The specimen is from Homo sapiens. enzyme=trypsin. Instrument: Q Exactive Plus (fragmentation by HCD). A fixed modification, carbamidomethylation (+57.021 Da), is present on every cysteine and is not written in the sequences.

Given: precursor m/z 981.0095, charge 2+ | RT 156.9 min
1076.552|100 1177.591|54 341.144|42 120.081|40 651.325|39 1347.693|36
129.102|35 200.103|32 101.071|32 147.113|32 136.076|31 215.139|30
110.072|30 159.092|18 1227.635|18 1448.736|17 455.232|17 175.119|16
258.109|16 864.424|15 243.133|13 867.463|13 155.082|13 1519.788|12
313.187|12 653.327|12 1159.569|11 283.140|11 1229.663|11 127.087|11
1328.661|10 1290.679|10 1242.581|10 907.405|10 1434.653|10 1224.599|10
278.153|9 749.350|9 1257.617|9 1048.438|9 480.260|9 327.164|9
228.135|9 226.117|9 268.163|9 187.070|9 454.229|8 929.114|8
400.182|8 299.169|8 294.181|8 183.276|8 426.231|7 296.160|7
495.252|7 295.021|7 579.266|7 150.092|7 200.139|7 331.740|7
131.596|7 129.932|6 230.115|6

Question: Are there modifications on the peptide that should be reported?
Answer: Negative.

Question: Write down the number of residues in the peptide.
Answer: It contains 18 residues.

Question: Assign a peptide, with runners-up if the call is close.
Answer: ELAQATGLTPTQVGNWFK 99%

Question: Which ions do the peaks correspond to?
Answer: {"101.07": "immonium Q", "120.08": "immonium F", "129.10": "y1-H2O", "147.11": "y1", "159.09": "immonium W", "200.10": "int(AQ)", "200.14": "int(QV-CO)", "215.14": "a2", "228.14": "int(QV)", "230.12": "int(TQ)", "243.13": "b2", "294.18": "y2", "296.16": "b3-H2O", "313.19": "int(LAQ)", "327.16": "int(PTQ)", "426.23": "int(PTQV)", "480.26": "y3", "495.25": "b5-H2O", "651.33": "y5", "653.33": "b7-H2O", "867.46": "b9-H2O", "1076.55": "y9", "1177.59": "y10", "1290.68": "y11", "1347.69": "y12", "1448.74": "y13", "1519.79": "y14"}

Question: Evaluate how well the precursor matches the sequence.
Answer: The expected m/z is 981.0100, making the error -0.5 ppm.